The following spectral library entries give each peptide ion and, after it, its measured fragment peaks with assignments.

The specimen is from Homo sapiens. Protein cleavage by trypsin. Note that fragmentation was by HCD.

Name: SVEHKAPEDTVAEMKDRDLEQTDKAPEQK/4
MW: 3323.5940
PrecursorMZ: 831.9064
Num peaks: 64
129.102 47 y1-H2O
130.087 14 y1-NH3
147.113 18 y1
159.113 21 a2
175.119 82
187.108 14 b2
214.119 12
249.099 13
257.161 16 y2-H2O
258.145 24 y2-NH3
267.109 19
275.172 18 y2
316.151 19 b3
355.071 13
386.205 16 y3-H2O
429.236 16
453.211 28 b4
471.295 16
501.267 46 y4
538.756 12 b10-H2O 2+
539.259 17
572.305 24 y5
581.306 20 b5
588.789 14
597.295 14 b11 2+
613.812 13
615.383 100
652.343 30 b6
700.402 12 y6
753.379 19
781.377 13
787.435 25
788.480 20
789.366 12
805.397 15
812.439 14
814.434 18
819.075 13
819.410 24
825.077 18
825.405 30
836.914 17 y14 2+
892.101 19
892.767 17
915.440 16 y24 3+
915.774 37 y24 3+ iso1
916.481 12 y8
918.915 24
966.486 16 y16 2+
993.474 16 b9
1004.982 20
1010.952 16
1011.469 20 b18-NH3 2+
1018.165 15
1022.501 19
1031.513 18
1060.508 13
1066.517 56 y18 2+
1114.047 13
1141.550 14
1338.135 14
1401.445 13
1561.746 13
1752.386 15
Confidence: very strong

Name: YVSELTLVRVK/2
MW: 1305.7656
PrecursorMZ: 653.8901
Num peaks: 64
110.072 20
120.081 16
129.102 33 y1-H2O
130.087 9 y1-NH3
136.076 100 immonium Y
142.123 7
147.113 16 y1
169.134 6
175.119 25
183.149 30
186.124 6
187.144 14 internal-LT-CO
190.122 7
197.129 18 internal-LT-H2O
199.108 8
199.181 6
201.123 7
211.144 8
212.103 17
215.139 16 internal-LT
216.098 9
217.082 19 internal-SE
226.119 7
227.103 12
235.144 93 a2
239.150 7
249.160 11
258.145 7
263.139 20 b2
268.165 7
277.154 10
284.010 17
297.192 8
299.138 10
320.161 6
330.166 6 internal-SEL
350.172 6 b3
357.248 15
390.166 8
392.238 6
402.284 10 y3
497.218 11
501.350 11 y4
502.267 9
518.712 8
522.825 8 y9 2+
587.386 8
591.349 11
614.434 19 y5
680.802 11
715.481 46 y6
737.347 17
818.877 25
828.569 23 y7
862.503 18
867.499 15
875.424 8
916.545 9
957.619 9 y8
958.609 8
1027.619 7 y9-NH3
1044.644 66 y9
1079.615 8
1093.591 8
Confidence: very strong

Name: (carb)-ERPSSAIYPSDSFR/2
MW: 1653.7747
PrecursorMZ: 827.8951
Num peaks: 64
120.081 9 immonium F
129.102 5
136.076 8 immonium Y
158.092 5 y1-NH3
173.056 10 b1
175.119 41 y1
185.092 4 internal-PS
207.113 6
262.119 10
269.125 10
286.151 7
300.119 5 internal-PSD
301.162 11 a2
305.161 6 y2-NH3
312.131 7 b2-NH3
322.187 6 y2
329.157 53 b2
343.161 7 internal-PSSA
382.190 7
387.152 6 internal-PSDS
400.267 4
409.219 100 y3
443.273 5
448.235 4
456.246 8 internal-PSSAI
498.254 7
506.230 5 y4-H2O
535.299 5
583.347 4
619.308 5 internal-PSSAIY
636.278 5
663.822 5 y12 2+
691.304 11 y6-NH3
708.331 31 y6
733.356 9 y13-NH3 2+
741.869 19 y13 2+
756.401 9 a7
784.401 15 b7
784.472 10
797.384 9
806.391 63
810.359 9
810.451 6
812.893 7
818.890 12 p-H2O 2+
819.383 69 p-NH3 2+
854.375 6 y7-NH3
871.394 26 y7
919.462 17 a8
947.458 27 b8
982.401 7
984.480 11 y8
1055.516 10 y9
1131.558 5
1142.545 6 y10
1178.523 16
1203.576 6
1207.556 5
1208.557 5
1229.558 11
1230.585 5
1246.570 43 b11
1326.632 58 y12
1452.702 4
Confidence: very strong

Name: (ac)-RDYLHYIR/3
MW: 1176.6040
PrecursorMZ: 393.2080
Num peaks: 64
102.055 2
110.072 29 immonium H
112.076 2
112.087 1 immonium R-NH3
112.112 2
116.071 3
120.081 15
121.029 2
128.107 2
129.102 3
130.086 2
133.127 1
136.076 12 immonium Y
137.103 1
137.116 2
141.102 1
143.118 2
147.113 2
149.023 100
151.138 1
155.127 2
157.133 2
158.092 2 y1-NH3
164.112 1
166.086 2
167.034 12
169.097 1
169.133 1
173.128 18
175.119 13 y1
181.139 3
183.076 1
185.128 4
197.128 3
199.180 5
201.087 1
201.123 13
215.139 3
225.123 1
227.175 4
229.118 1
234.087 1
249.159 4
268.211 2
271.176 2 y2-NH3
288.203 5 y2
294.223 1
294.666 4 y4 2+
298.211 1
301.129 1
314.146 7 b2
350.182 1
401.286 2
449.213 3 a3
451.266 14 y3
456.292 5
470.241 7
477.209 6 b3
514.371 2
555.360 3
562.298 7 a4
583.326 13
588.324 6 y4
590.292 8 b4
Confidence: very strong

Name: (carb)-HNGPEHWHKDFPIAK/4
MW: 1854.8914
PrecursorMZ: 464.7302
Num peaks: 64
129.102 100 y1-H2O
130.086 53 y1-NH3
136.050 7
136.075 8
147.113 58 y1
153.077 29 a1
159.091 31 immonium W
164.045 11
171.076 13
173.128 8
175.118 6
181.072 82 b1
183.149 36 internal-PI-CO
200.139 17 y2-H2O
201.123 10 y2-NH3
211.143 24 internal-PI
214.647 15 y4 2+
218.150 70 y2
226.118 8
228.133 10
235.106 9
244.129 8 internal-KD
252.109 20
266.160 9 internal-HK
278.088 9 b2-NH3
282.180 16 internal-PIA
296.151 9
307.117 7
309.129 13
324.145 28 a3
331.233 15 y3
335.110 25 b3-NH3
336.645 7
352.136 8 b3
361.028 7
362.026 6
370.953 8
387.141 10
428.287 40 y4
445.871 8
446.206 9
454.865 6
456.265 9
462.543 7
476.230 7
478.272 8 y8 2+
485.563 8
507.235 6
528.260 6 internal-HKDF
534.220 7
535.225 17
544.173 10
561.206 9 b5-NH3
567.261 7
575.357 11 y5
601.367 8
670.272 6
672.285 6
673.289 6
688.387 8
690.386 10 y6
698.274 8
700.437 9
818.481 7 y7
Confidence: very strong